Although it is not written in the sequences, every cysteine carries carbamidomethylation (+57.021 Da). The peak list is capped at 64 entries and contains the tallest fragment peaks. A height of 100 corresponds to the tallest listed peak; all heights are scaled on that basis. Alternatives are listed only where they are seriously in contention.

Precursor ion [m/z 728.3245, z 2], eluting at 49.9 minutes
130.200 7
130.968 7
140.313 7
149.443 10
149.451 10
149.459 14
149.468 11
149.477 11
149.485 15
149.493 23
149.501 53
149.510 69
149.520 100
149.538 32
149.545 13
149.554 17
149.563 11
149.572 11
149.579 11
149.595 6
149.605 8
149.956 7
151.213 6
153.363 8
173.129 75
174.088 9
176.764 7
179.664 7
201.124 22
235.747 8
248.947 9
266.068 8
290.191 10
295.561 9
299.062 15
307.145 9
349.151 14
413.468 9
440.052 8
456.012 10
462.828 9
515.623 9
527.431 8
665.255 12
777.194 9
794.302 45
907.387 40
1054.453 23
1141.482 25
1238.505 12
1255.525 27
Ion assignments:
m/z 307.145: y2+ +CK
m/z 665.255: y5+ +DNE
m/z 794.302: y6+ +E
m/z 907.387: y7+ +I
m/z 1054.453: y8+ +F
m/z 1141.482: y9+ +S
m/z 1255.525: y10+ +N
m/z 201.124: b2+ +SI
m/z 1238.505: y10-NH3+
m/z 173.129: a2+
m/z 349.151: int. NSF
Potential peptides:
- SINSFIEDNECK (confidence 0.99)
PTMs: only the fixed ones
Theoretical neutral mass: 1454.6348 Da
Precursor error: -0.2 ppm
Cleavages seen: 7 of 11
Protein match: Structural maintenance of chromosomes protein (PBANKA_1108700, A0A509ALR5)
Position in protein: 840-851
Species: Plasmodium berghei
Residues the ladder does not order: S1-I2, D8-E10, C11-K12

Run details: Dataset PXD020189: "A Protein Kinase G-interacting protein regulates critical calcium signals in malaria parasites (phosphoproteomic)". Sample: Plasmodium berghei ANKA. The digesting enzyme was trypsin. What were the spectra measured on? Orbitrap Fusion Lumos.